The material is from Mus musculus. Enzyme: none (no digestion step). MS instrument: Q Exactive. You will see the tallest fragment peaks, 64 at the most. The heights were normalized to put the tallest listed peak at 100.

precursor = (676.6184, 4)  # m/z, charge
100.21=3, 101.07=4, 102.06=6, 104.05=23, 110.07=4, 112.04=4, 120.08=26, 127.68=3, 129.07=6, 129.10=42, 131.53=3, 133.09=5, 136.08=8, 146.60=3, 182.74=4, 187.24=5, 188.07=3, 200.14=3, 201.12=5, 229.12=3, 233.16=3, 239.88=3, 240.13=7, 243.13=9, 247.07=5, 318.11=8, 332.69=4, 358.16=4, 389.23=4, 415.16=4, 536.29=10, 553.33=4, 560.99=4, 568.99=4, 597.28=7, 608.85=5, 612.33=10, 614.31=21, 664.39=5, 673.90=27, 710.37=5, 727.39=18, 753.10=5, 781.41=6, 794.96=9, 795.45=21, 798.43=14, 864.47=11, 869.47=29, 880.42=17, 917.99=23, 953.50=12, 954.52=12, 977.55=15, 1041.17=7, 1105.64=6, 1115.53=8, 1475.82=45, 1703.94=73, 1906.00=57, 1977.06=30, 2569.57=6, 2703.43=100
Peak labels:
Imm-Q 101.07
Imm-E 102.06
Imm-M 104.05
Imm-F 120.08
int DL-28 201.12
int DL 229.12
b2-18 240.13
int EL 243.13
int MD 247.07
int AMD 318.11
y5^2 332.69
y3 389.23
y4 536.29
y9^2 553.33
b5-17 597.28
y10-17^2 608.85
y15^3 612.33
b5 614.31
y5 664.39
y11^2 673.90
b6-17 710.37
b6 727.39
b7-17 781.41
y13^2 794.96
b7 798.43
y7 864.47
b8 869.47
y15^2 917.99
y16^2 953.50
y8 977.55
y9 1105.64
b10 1115.53
y12 1475.82
y14 1703.94
y16 1906.00
y17 1977.06
prec 2703.43
What it could be:
1. KELENLAAMDLELQKIAEKFSQR-(amid) | confident, 99%
Molecular formula: C118H199N33O37S | Monoisotopic mass: 2702.4425 Da | Explained intensity: 78% | Protein match: Secretogranin-1 (Chgb, P16014) | Residues: 654-676 | Protein's organism: Mus musculus